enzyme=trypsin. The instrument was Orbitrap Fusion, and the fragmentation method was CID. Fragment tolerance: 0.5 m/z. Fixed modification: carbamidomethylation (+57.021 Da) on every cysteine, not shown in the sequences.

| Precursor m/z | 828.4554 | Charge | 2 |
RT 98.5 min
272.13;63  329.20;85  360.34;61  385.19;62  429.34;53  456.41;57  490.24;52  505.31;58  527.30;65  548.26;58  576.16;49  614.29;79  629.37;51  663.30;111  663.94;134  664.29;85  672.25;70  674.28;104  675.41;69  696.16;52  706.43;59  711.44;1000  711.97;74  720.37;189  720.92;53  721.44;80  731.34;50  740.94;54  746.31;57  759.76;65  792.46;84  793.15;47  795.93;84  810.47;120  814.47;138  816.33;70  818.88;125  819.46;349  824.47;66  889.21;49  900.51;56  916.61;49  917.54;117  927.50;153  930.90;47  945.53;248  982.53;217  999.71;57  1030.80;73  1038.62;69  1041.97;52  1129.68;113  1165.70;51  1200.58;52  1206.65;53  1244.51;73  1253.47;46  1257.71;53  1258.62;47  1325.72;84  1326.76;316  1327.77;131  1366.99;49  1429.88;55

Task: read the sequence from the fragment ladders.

The precursor, m/z 828.4554 with charge state 2+, has neutral mass 1654.896 Da.

The y-ion series, read from the C-terminus, with a start of 19.018 (water plus a proton):
y2 272.13: +253.11 = possibly P + R
y3 385.19: +113.06 = L/I
y4 456.41: +71.22 = A
y6 614.29: +157.88 = possibly A + S, or G + T
y7 711.44: +97.15 = P
y8 824.47: +113.03 = L/I
y10 982.53: +158.06 = possibly A + S, or G + T
y11 1129.68: +147.15 = F
y12 1244.51: +114.83 = D
y14 1429.88: +185.37 = possibly A + N, or G + K/Q
Delta (MH+ - last y): 226.02 = possibly E + P, or L/I + L/I

b fragments, read from the N-terminus, starting with one proton (1.007):
b? 527.30: +526.29 = a stretch that the mass alone does not identify
b? 674.28: +146.98 = F
b? 731.34: +57.06 = G
b? 945.53: +214.19 = possibly D + V, or L/I + T
b? 1200.58: +255.05 = possibly R + V

From b 731.34, y 824.47 and the neutral mass: 101.10 = T

Combined: <gap 226.02><gap 185.37>DFGTLP<gap 157.88>AL<gap 253.11>. These steps give only the mass of each gap. L stands for leucine or isoleucine, which have the same mass.

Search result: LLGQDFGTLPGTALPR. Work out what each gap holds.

226.02 Da is LL, whose residues add up to 226.168.
185.37 Da is GQ, whose residues add up to 185.080.
157.88 Da is GT, whose residues add up to 158.069.
253.11 Da is PR, whose residues add up to 253.154.
The peptide's calculated mass is 1654.904 Da.

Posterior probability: 0.99
Interpreted peaks: 711.44 [y7]; 819.46 [prec-H2O 2+]; 945.53 [b9]; 982.53 [y10]; 927.50 [b9-H2O]; 814.47 [b8-H2O]; 917.54 [a9]; 1129.68 [y11]; 674.28 [b6]; 614.29 [y6]; 1244.51 [y12]; 824.47 [y8]; 527.30 [b5]; 272.13 [y2]; 385.19 [y3]; 456.41 [y4]; 1429.88 [y14]; 1200.58 [b12]; 731.34 [b7]